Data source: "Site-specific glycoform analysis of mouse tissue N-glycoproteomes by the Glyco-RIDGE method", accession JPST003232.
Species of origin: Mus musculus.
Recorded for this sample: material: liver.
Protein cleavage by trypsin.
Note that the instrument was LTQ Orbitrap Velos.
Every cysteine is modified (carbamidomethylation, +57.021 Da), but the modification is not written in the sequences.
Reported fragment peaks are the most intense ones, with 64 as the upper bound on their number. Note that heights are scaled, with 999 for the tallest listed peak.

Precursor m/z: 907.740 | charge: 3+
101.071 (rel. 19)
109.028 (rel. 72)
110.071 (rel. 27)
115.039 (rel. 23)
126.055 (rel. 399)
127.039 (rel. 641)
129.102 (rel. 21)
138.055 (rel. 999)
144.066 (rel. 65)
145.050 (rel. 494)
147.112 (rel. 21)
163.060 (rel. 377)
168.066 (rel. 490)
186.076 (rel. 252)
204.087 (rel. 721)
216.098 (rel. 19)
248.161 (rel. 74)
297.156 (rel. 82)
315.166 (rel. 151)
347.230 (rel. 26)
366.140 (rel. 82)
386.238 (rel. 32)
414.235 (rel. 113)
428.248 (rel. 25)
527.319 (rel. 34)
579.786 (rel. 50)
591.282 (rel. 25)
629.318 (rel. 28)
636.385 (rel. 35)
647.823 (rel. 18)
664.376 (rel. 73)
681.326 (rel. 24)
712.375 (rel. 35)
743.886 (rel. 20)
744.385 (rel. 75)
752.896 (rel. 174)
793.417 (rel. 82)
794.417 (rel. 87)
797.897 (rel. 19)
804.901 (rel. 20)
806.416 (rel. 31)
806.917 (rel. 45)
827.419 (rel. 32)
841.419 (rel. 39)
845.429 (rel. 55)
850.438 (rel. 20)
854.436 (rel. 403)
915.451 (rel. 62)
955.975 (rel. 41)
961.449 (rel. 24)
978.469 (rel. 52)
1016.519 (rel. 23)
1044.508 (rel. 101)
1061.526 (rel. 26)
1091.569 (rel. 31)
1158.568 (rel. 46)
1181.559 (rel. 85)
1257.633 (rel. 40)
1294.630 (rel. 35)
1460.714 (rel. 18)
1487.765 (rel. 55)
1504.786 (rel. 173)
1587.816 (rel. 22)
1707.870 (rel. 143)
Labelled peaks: immonium Q (101.07), immonium H (110.07), y1-H2O (129.10), HexNAc fragment oxonium (138.06), HexNAc fragment oxonium (144.07), y1 (147.11), HexNAc-2H2O oxonium (168.07), HexNAc-H2O oxonium (186.08), HexNAc oxonium (204.09), SQ internal (216.10), y2 (248.16), b3-H2O (297.16), b3 (315.17), y3 (347.23), HexHexNAc oxonium (366.14), a4 (386.24), b4 (414.24), SQVL internal (428.25), b5 (527.32), b11²⁺ (579.79), b12²⁺ (629.32), a6 (636.39), b6 (664.38), y7 (712.38), Y0²⁺ (752.90), b7 (793.42), y8 (841.42), b8 (850.44), Y1²⁺ (854.44), Y2²⁺ (955.98), y9-NH3 (961.45), y9 (978.47), b10 (1044.51), y10 (1091.57), b11 (1158.57), b12 (1257.63), Y0 (1504.79), Y1 (1707.87)
Proposed sequence: VSQVLHEGGHN[Glycan:HexNAc2Hex5]VTK
Match confidence: 90%
PTMs: an N-glycan of composition HexNAc2Hex5 on N11 | Chemical formula: C110H181N23O56 | Monoisotopic mass: 2720.2023 Da | Bonds covered: 10 of 13